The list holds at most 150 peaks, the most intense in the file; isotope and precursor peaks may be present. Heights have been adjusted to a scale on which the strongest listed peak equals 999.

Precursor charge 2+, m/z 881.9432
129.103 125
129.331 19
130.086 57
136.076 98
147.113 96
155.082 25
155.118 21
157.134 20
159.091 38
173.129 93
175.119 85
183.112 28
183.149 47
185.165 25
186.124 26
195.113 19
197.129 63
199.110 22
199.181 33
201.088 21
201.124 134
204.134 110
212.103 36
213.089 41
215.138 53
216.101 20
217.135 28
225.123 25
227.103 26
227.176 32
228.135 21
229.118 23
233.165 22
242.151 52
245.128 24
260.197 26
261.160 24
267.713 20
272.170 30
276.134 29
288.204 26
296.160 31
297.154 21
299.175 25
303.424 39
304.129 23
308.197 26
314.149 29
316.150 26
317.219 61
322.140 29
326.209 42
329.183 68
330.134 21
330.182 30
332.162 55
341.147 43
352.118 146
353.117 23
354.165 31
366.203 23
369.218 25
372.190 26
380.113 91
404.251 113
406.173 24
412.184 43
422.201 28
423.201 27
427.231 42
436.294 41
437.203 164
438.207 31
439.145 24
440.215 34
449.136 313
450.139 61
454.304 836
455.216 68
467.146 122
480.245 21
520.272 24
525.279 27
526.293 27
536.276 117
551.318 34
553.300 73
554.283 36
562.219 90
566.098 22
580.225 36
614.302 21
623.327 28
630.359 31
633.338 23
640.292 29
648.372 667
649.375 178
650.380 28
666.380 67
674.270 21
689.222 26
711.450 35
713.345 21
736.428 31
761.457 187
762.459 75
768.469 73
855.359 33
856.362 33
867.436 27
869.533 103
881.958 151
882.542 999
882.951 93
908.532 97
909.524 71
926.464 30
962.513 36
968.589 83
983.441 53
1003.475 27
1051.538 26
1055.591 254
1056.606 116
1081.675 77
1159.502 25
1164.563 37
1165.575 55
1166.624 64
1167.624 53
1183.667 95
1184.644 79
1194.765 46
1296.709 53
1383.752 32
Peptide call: C[Trioxidation]DISLQFFLPFSLGK - 85%
Formula: C82H123N17O24S
Precursor error: +4.0 ppm
Share of listed intensity explained: 35%
Bond coverage: 12 of 14
Source protein: X-ray repair cross-complementing protein 5 (XRCC5, P13010)
Position in protein: 157-171
Organism: Homo sapiens
Order not fixed by the main ion series: C1-I3
Fragment matches:
m/z 147.113: y1
m/z 204.134: y2
m/z 317.219: y3
m/z 404.251: y4
m/z 551.318: y5
m/z 648.372: y6
m/z 761.457: y7
m/z 908.532: y8
m/z 1055.591: y9
m/z 380.113: b3
m/z 467.146: b4
m/z 580.225: b5
m/z 855.359: b7
m/z 129.103: y1-H2O
m/z 130.086: y1-NH3
m/z 186.124: y2-H2O
m/z 630.359: y6-H2O
m/z 1166.624: y10-NH3
m/z 449.136: b4-H2O
m/z 562.219: b5-H2O
m/z 352.118: a3
m/z 314.149: internal-PFS-H2O
m/z 316.150: internal-DIS
m/z 329.183: internal-SLQ
m/z 332.162: internal-PFS
m/z 423.201: internal-QFF
m/z 450.139: b4-H2O isotope
m/z 649.375: y6 isotope
m/z 650.380: y6 2nd isotope
m/z 762.459: y7 isotope
m/z 856.362: b7 isotope
m/z 1167.624: y10-NH3 isotope

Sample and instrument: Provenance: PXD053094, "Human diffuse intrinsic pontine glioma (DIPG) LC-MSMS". Source species: Homo sapiens. Digested with trypsin. Instrument: Q Exactive HF (fragmentation by HCD).